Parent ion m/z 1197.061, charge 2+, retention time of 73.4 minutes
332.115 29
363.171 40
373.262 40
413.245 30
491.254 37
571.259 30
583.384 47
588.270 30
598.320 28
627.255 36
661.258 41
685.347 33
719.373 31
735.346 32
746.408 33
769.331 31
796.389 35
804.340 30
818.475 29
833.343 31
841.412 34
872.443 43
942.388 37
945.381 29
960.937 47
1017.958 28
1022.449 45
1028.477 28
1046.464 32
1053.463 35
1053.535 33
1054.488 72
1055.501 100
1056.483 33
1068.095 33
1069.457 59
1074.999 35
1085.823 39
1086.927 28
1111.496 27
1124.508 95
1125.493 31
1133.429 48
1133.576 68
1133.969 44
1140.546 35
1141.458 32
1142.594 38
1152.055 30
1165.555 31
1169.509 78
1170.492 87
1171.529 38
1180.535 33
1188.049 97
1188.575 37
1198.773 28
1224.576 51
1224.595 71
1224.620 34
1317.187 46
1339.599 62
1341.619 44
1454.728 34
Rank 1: LMDLDSEHLGIPDTDYSC[+57.0215]AIK
Confidence in the match: 90%
PTMs: carbamidomethylation on C18
Chemical formula: C102H161N25O37S2
Measured neutral mass: 2392.107 Da
Residues the ladder does not order: L1-M2, D3-L4, S6-E7, H8-L9, P12-K21
Annotation: 588.270 b(5), 804.340 b(7), 960.937 y(17)++, 1054.488 b(9), 1074.999 y(19)++, 1111.496 b(10), 1169.509 y(10), 1188.049 parent-H2O++, 1224.595 b(11), 1339.599 y(12)

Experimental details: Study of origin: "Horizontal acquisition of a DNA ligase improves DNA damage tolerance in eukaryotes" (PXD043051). Sample species: Adineta vaga. Conditions of this sample: material: whole animal soluble protein extract. Digestion enzyme: trypsin. Acquisition was done on timsTOF Pro.